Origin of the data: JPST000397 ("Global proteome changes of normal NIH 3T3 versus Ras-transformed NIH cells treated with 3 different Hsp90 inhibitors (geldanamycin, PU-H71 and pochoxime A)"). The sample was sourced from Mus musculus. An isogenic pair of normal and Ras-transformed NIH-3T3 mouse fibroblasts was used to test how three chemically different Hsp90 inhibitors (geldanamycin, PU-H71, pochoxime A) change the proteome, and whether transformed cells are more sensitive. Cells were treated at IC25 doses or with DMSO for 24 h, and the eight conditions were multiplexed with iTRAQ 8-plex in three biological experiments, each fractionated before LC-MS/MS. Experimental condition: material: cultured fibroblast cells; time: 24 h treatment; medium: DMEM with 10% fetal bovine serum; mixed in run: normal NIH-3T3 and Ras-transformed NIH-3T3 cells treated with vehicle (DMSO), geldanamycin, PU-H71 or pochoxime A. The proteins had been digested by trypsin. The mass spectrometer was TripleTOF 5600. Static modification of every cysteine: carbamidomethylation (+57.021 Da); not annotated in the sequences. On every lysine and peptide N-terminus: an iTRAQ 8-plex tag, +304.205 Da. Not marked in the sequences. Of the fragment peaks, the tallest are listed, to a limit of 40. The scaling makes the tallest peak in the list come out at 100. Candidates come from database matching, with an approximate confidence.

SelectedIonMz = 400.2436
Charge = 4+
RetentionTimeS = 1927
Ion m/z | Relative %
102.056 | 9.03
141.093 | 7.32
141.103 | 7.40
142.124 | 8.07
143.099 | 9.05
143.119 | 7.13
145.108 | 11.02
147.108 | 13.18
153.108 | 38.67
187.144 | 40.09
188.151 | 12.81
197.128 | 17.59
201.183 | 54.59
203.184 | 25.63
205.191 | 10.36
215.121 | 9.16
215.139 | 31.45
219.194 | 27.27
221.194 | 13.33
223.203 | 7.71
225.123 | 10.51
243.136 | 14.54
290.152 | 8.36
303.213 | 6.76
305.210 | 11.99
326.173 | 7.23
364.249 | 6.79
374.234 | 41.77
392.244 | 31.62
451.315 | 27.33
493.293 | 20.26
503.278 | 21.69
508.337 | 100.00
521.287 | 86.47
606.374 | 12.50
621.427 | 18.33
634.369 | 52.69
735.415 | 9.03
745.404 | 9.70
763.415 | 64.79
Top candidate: SELELTLGK, 99%
Modifications: only the fixed ones
Mass error: -5.9 ppm
Matched intensity: 65%
Cleavages seen: 7 of 8
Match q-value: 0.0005
Organism: Mus musculus
Order taken from the database: L5-T6
Ions assigned: E immonium at 102.056 | int LT-CO at 187.144 | int LT-H2O at 197.128 | int LT at 215.139 | int EL-H2O at 225.123 | int EL at 243.136 | whole tag at 305.210 | a1 at 364.249 | b1 at 392.244 | y1 at 451.315 | a2 at 493.293 | b2-H2O at 503.278 | y2 at 508.337 | b2 at 521.287 | a3 at 606.374 | y3 at 621.427 | b3 at 634.369 | a4 at 735.415 | b4-H2O at 745.404 | b4 at 763.415